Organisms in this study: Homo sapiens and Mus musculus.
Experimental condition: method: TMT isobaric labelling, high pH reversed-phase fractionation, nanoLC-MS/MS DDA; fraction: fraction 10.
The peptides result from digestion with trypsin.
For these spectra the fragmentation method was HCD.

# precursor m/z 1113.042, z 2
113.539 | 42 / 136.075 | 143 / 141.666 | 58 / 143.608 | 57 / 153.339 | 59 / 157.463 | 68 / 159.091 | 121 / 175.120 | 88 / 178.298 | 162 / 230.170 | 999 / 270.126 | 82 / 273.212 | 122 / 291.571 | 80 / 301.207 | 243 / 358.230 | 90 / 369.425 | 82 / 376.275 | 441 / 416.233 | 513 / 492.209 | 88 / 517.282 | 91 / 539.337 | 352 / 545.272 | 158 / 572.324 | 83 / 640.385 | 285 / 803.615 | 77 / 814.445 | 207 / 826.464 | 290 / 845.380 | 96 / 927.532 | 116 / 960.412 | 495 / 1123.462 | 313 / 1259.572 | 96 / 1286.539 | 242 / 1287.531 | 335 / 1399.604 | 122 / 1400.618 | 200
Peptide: (+229.16)-ADENGEDYYLWTYK(+229.16) (near certain)
Modified residues: a TMT 6/10/11-plex tag on the N-terminus and a TMT 6/10/11-plex tag on K14; Chemical formula: C97[13C]8H147N19[15N]2O32; Bond coverage: 11 of 13; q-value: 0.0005; Precursor neutral mass: 2224.069 Da; Residues whose order the peaks leave open: N4-E6
Fragment ions: tag ion 230.17, b2 416.23, b7 960.41, y1 376.28, y2 539.34, b9 isotope 1287.53, b8 1123.46, y4 826.46, y3 640.39, b1 301.21, b9 1286.54, b3 545.27, Imm-Y 136.08, a1 273.21, Imm-W 159.09, b6 845.38, a3 517.28